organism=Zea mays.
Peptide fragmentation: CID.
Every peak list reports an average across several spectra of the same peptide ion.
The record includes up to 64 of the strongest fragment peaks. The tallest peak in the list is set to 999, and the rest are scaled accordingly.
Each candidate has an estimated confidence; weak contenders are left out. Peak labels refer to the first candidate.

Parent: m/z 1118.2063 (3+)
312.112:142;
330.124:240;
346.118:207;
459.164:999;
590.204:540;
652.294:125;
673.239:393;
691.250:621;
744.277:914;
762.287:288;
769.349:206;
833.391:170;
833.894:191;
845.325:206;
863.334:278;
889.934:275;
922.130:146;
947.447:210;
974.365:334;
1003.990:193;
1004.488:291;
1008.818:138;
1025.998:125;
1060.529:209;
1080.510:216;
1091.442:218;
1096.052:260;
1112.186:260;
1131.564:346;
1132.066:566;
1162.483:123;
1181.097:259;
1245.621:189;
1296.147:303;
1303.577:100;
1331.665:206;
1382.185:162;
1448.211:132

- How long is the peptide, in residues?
  30 residues in total.

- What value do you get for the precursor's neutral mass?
  The m/z less the proton mass (1.00728), all multiplied by 3, is 3351.597 Da.

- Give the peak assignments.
  y11 1303.577 | y11^2+ 652.294 | y13^2+ 769.349 | y14^2+ 833.391 | y15^2+ 889.934 | y16^2+ 947.447 | y17^2+ 1003.990 | y18^2+ 1060.529 | y19^2+ 1096.052 | y20^2+ 1131.564 | y21^2+ 1181.097 | y22^2+ 1245.621 | y23^2+ 1296.147 | y24^2+ 1331.665 | y25^2+ 1382.185 | y29^3+ 1080.510 | b3 330.124 | b4 459.164 | b5 590.204 | b6 691.250 | b7 762.287 | b8 863.334 | b10 1091.442 | b11 1162.483 | b3-H2O 312.112 | b6-H2O 673.239 | b7-H2O 744.277 | b8-H2O 845.325 | b9-H2O 974.365 | p-H2O^3+ 1112.186 | internal SEE 346.118 | y14^2+ isotope 833.894 | y17^2+ isotope 1004.488 | y20^2+ isotope 1132.066

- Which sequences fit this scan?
  [Acetyl]-ASEEMTATEVAALLDLKPHPEGGFYTETFR (prob. 99%)